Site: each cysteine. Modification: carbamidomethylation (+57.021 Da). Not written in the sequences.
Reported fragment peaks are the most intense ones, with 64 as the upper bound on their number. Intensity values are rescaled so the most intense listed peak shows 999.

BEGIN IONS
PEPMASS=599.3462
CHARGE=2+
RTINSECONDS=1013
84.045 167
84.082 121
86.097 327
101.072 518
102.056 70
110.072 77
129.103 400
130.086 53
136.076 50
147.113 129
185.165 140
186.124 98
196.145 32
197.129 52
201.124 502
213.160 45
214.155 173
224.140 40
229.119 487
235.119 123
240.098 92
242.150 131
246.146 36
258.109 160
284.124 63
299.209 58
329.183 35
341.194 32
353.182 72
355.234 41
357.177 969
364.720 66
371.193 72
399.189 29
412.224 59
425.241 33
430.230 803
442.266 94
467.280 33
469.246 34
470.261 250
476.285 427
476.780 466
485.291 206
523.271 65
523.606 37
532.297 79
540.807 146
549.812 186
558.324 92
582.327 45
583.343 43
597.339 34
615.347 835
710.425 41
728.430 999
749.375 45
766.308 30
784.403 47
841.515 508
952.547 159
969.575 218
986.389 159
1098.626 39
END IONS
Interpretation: VEQIIGKPGEK (very high, 99%)
Monoisotopic mass: 1196.6765 Da; Mass error: +1.1 ppm; Intensity explained: 89%; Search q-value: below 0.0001; Source protein: Isoleucine--tRNA ligase (ileS, Q7N8X2); Protein positions: 106-116; Protein's organism: Photorhabdus laumondii; Neutral mass: 1196.678 Da; Residues the ladder does not order: P8-E10
Fragment matches: 147.113 = y1 | 430.230 = y4 | 558.324 = y5 | 615.347 = y6 | 728.430 = y7 | 364.720 = y7^2+ | 841.515 = y8 | 969.575 = y9 | 485.291 = y9^2+ | 1098.626 = y10 | 549.812 = y10^2+ | 229.119 = b2 | 357.177 = b3 | 470.261 = b4 | 583.343 = b5 | 129.103 = y1-H2O | 130.086 = y1-NH3 | 412.224 = y4-H2O | 597.339 = y6-H2O | 710.425 = y7-H2O | 952.547 = y9-NH3 | 476.285 = y9-H2O^2+ | 476.780 = y9-NH3^2+ | 540.807 = y10-H2O^2+ | 201.124 = a2 | 329.183 = a3 | 442.266 = a4 | 186.124 = int(GK) | 214.155 = int(QI-CO) | 240.098 = int(EQ-H2O) | 242.150 = int(QI) | 258.109 = int(EQ) | 284.124 = int(PGE) | 299.209 = int(IGK) | 353.182 = int(EQI-H2O) | 355.234 = int(QII) | 371.193 = int(EQI) | 84.045 = imm E-H2O | 84.082 = imm K-NH3 | 86.097 = imm L/I | 101.072 = imm Q | 102.056 = imm E

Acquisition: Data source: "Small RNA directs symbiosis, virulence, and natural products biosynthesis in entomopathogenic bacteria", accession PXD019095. The sample was sourced from Photorhabdus laumondii. The sample was digested using trypsin. The mass spectrometer used for acquisition was Q Exactive.